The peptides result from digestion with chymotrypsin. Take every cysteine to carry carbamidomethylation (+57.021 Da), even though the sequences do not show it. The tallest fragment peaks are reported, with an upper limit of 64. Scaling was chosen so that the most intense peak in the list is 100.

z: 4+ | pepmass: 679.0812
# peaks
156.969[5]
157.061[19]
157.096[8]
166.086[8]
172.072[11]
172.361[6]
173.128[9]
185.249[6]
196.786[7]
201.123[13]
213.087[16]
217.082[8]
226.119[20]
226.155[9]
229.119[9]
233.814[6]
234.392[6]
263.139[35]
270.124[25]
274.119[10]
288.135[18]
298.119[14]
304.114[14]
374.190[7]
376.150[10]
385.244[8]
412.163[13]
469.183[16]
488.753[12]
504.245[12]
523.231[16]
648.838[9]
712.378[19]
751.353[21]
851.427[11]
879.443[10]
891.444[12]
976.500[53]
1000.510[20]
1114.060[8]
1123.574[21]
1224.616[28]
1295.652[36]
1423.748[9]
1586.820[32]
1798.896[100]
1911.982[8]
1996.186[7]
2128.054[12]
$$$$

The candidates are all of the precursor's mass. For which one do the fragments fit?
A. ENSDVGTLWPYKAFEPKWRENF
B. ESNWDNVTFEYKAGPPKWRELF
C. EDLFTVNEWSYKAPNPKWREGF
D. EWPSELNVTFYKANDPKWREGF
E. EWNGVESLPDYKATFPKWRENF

E, which is EWNGVESLPDYKATFPKWRENF. Matched b and y ions stand at 5 for A, 2 for B, 1 for C, 2 for D and 16 for E.

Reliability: 99%
Peak labels:
157.096: int GV
166.086: y1
172.072: int NG
173.128: int SL-CO
201.123: int SL
213.087: int PD
217.082: int ES
226.155: int PK
229.119: int VE
288.135: a2
298.119: b2-H2O
376.150: int PDY
412.163: b3-H2O
469.183: b4-H2O
488.753: y7++
504.245: int PDYK
712.378: y11++
751.353: y5
851.427: y13++
879.443: y6
891.444: y14-NH3++
976.500: y7
1114.060: y18++
1123.574: y8
1224.616: y9
1295.652: y10
1423.748: y11
1586.820: y12
1798.896: y14
1911.982: y15
2128.054: y17